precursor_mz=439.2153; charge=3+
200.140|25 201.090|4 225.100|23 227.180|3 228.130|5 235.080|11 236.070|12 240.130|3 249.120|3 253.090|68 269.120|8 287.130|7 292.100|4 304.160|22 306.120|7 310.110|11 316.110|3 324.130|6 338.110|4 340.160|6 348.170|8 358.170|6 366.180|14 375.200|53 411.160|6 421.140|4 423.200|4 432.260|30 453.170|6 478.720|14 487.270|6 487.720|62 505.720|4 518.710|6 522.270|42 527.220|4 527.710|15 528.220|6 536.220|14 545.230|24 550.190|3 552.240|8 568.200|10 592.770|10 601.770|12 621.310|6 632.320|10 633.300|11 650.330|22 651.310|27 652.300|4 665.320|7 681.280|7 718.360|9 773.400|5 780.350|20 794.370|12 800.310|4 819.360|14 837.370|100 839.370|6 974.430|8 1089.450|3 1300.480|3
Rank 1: LIDHGEEFAER
Estimated probability: 0.99
Modifications: none
Error: +2.8 ppm
Measured neutral mass: 1314.624 Da
Residues whose order the peaks leave open: E10-R11
Assigned peaks:
b4^2	240.13
int. DH	253.09
y2-NH3	287.13
y2	304.16
int. HGE-H2O	306.12
int. GEE	316.11
int. HGE	324.13
y3-NH3	358.17
y3	375.20
int. IDHG	423.20
int. HGEE	453.17
y8-H2O^2	478.72
y8^2	487.72
y4	522.27
y9-H2O^2	536.22
y9^2	545.23
y10-H2O^2	592.77
y10^2	601.77
y5-H2O	633.30
y5	651.31
b6	665.32
y6	780.35
b7	794.37
y7-H2O	819.36
y7	837.37
y8	974.43
y9	1089.45

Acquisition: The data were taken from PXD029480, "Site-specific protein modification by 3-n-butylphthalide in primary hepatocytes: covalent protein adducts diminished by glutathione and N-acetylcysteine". Biological source: Rattus norvegicus. Primary rat hepatocyte proteins digested and analysed by LC-MS/MS on a Q Exactive HF-X to identify 3-OH-NBP-modified Cys, Lys and Ser sites. Digested with trypsin. The experiment used Q Exactive HF-X as its mass spectrometer.